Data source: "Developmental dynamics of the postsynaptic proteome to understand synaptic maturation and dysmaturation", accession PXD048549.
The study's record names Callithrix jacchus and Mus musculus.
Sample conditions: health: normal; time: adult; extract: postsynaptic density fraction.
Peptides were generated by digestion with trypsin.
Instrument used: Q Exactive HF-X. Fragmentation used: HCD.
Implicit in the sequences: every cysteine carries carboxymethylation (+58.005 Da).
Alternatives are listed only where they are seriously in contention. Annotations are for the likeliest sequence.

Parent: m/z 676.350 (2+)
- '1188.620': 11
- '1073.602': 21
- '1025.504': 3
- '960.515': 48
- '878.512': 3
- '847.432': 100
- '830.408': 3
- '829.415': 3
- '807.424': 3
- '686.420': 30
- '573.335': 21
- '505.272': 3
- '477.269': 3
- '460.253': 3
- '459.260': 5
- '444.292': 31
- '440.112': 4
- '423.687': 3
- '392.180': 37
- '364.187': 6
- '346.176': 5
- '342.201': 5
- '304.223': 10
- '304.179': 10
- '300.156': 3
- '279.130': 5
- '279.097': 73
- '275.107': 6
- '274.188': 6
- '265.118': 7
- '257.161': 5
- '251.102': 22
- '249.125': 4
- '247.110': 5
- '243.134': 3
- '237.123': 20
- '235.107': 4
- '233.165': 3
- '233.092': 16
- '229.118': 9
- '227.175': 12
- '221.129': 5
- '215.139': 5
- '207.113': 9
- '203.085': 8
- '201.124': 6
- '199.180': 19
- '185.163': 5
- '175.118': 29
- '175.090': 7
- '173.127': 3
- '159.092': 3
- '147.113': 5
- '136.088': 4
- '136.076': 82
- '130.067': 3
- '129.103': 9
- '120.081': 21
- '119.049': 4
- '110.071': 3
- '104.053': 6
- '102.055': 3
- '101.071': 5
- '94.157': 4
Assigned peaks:
ion	m/z
y1	175.118
y2	274.188
y4	444.292
y5	573.335
y6	686.420
y7	847.432
y8	960.515
y9	1073.602
y10	1188.620
b2	279.097
b3	392.180
y2-NH3	257.161
y7-H2O	829.415
y7-NH3	830.408
a2	251.102
a3	364.187
internal-LL-CO	199.180
internal-DL-CO	201.124
internal-LE-CO	215.139
internal-LL	227.175
internal-DL	229.118
internal-LE	243.134
internal-LC-CO	247.110
internal-LC	275.107
internal-LEG	300.156
internal-DLL	342.201
immonium E	102.055
immonium Y	136.076
ID: YDLLCLEGLVR (confidence 99%)
Molecular formula: C60H98N14O19S | Monoisotopic mass: 1350.6853 Da | Matched intensity: 74% | Bonds covered: 9 of 10 | Source protein: Phenylalanine--tRNA ligase beta subunit (FARSB, F7HYR5) | Protein positions: 72-82